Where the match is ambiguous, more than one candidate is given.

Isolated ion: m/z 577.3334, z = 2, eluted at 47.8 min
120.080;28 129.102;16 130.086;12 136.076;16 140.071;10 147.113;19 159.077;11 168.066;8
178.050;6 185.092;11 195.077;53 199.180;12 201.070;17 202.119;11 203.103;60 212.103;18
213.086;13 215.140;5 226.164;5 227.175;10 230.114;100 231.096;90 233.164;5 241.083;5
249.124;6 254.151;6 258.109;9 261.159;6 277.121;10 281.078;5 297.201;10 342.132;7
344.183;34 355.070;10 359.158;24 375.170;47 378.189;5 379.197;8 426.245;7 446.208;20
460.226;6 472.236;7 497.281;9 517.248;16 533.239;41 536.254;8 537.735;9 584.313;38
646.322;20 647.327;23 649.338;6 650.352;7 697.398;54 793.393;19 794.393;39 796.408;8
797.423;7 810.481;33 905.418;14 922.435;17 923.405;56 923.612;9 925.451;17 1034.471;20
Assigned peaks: 226.164 is y2 +AK(+8), 297.201 is y3 +A, 426.245 is y4 +E, 497.281 is y5 +A, 584.313 is y6 +S, 697.398 is y7 +L, 810.481 is y8 +L, 231.096 is b2 +TE, 344.183 is b3 +L, 213.086 is b2-H2O, 203.103 is a2, 359.158 is internal SAEA
Best hit: TELLLSAEAAK(+8)
Estimated confidence: 99%
Calculated monoisotopic mass: 1152.6482 Da
Share of listed intensity explained: 30%
Bond coverage: 8 of 10
From protein: Early endosome antigen 1 (EEA1, Q15075)
Organism: Homo sapiens
Observed mass: 1152.652 Da
Order not fixed by the main ion series: T1-E2, A10-K11

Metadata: The sample material stems from Homo sapiens. Cleavage enzyme: trypsin. Which instrument and fragmentation? Q Exactive Plus and HCD.